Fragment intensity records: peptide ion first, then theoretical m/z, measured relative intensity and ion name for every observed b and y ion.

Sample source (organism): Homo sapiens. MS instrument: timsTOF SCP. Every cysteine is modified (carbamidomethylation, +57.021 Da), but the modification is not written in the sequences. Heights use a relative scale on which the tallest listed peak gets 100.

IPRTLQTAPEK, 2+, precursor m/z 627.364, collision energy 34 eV
peak 373.208 / 100 y3
peak 444.245 / 90 y4
peak 545.293 / 77 y5
peak 581.377 / 55 b5
peak 673.352 / 48 y6
peak 709.436 / 60 b6
peak 810.483 / 71 b7
peak 881.520 / 65 b8

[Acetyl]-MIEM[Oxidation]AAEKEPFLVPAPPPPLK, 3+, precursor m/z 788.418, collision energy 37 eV
peak 324.708 / 45 y6++
peak 408.753 / 47 y8++
peak 454.302 / 25 y4
peak 546.241 / 50 b9++
peak 551.355 / 66 y5
peak 563.220 / 38 b4
peak 594.767 / 34 b10++
peak 634.258 / 22 b5
peak 636.889 / 36 y12++
peak 648.408 / 100 y6
peak 719.445 / 10 y7
peak 816.498 / 37 y8
peak 834.337 / 10 b7
peak 1091.475 / 26 b9
peak 1547.748 / 12 b13

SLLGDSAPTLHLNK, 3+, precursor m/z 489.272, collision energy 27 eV
peak 187.624 / 4 y3++
peak 314.207 / 36 b3
peak 374.240 / 40 y3
peak 411.745 / 100 y7++
peak 447.264 / 33 y8++
peak 490.780 / 58 y9++
peak 511.299 / 4 y4
peak 548.293 / 50 y10++
peak 576.804 / 55 y11++
peak 603.330 / 38 b12++
peak 624.383 / 47 y5
peak 633.346 / 59 y12++
peak 725.430 / 40 y6
peak 822.483 / 42 y7
peak 893.520 / 14 y8
peak 980.552 / 31 y9
peak 1095.579 / 8 y10
peak 1152.601 / 42 y11

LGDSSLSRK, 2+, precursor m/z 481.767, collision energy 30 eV
peak 286.140 / 53 b3
peak 373.172 / 74 b4
peak 390.246 / 50 y3
peak 503.330 / 25 y4
peak 573.288 / 35 b6
peak 590.362 / 100 y5
peak 677.394 / 84 y6
peak 792.421 / 42 y7
peak 849.442 / 49 y8

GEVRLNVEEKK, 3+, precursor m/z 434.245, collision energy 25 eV
peak 275.208 / 67 y2
peak 404.250 / 68 y3
peak 442.241 / 38 b4
peak 508.298 / 9 y8++
peak 533.293 / 74 y4
peak 555.325 / 36 b5
peak 557.833 / 100 y9++
peak 622.354 / 89 y10++
peak 632.361 / 56 y5
peak 669.368 / 99 b6

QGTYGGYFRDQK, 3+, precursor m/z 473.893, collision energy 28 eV
peak 275.171 / 52 y2
peak 287.135 / 46 b3
peak 428.719 / 47 y6++
peak 457.230 / 62 y7++
peak 485.741 / 99 y8++
peak 515.741 / 48 b9++
peak 546.299 / 38 y4
peak 564.241 / 100 b6
peak 567.272 / 51 y9++
peak 617.796 / 55 y10++
peak 646.307 / 36 y11++
peak 693.368 / 46 y5
peak 856.431 / 42 y6
peak 913.453 / 33 y7
peak 970.474 / 13 y8
peak 1133.537 / 9 y9

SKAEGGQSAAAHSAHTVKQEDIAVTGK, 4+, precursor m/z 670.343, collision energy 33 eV
peak 287.171 / 30 b3
peak 416.214 / 34 b4
peak 544.801 / 85 y10++
peak 548.263 / 51 b12++
peak 713.388 / 60 y13++
peak 795.885 / 100 b17++
peak 816.385 / 51 b9
peak 832.441 / 46 y8
peak 860.952 / 34 y16++
peak 887.422 / 32 b10
peak 896.471 / 55 y17++
peak 960.500 / 25 y9

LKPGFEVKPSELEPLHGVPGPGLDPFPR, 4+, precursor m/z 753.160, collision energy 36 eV
peak 272.168 / 6 b5++
peak 516.293 / 65 y4
peak 526.780 / 100 y10++
peak 542.313 / 37 b10++
peak 631.320 / 45 y5
peak 673.354 / 48 y13++
peak 727.898 / 50 b13++
peak 771.440 / 46 b7
peak 899.486 / 36 y17++
peak 1105.104 / 18 b21++

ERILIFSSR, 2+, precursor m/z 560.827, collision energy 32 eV
peak 286.151 / 66 b2
peak 349.183 / 79 y3
peak 496.251 / 52 y4
peak 609.336 / 92 y5
peak 625.403 / 47 b5
peak 722.420 / 40 y6
peak 772.472 / 56 b6
peak 835.504 / 100 y7
peak 859.504 / 33 b7

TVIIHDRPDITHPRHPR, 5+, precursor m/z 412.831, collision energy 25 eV
peak 272.172 / 64 y2
peak 331.696 / 55 y5++
peak 400.225 / 65 y6++
peak 409.231 / 30 y3
peak 507.291 / 79 y8++
peak 564.805 / 100 y9++
peak 613.331 / 90 y10++
peak 662.385 / 48 y5
peak 799.443 / 79 y6
peak 900.491 / 28 y7
peak 1128.602 / 49 y9

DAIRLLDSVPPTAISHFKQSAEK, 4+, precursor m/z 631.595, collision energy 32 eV
peak 276.155 / 6 y2
peak 347.193 / 60 y3
peak 399.229 / 52 b7++
peak 419.227 / 79 y7++
peak 434.225 / 34 y4
peak 442.745 / 100 b8++
peak 456.257 / 76 b4
peak 487.756 / 86 y8++
peak 531.272 / 75 y9++
peak 569.341 / 56 b5
peak 587.814 / 90 y10++
peak 682.425 / 41 b6
peak 690.378 / 64 y6
peak 722.383 / 68 y13++
peak 770.910 / 70 y14++
peak 797.452 / 41 b7
peak 837.446 / 67 y7
peak 884.484 / 75 b8
peak 983.552 / 34 b9
peak 1061.537 / 43 y9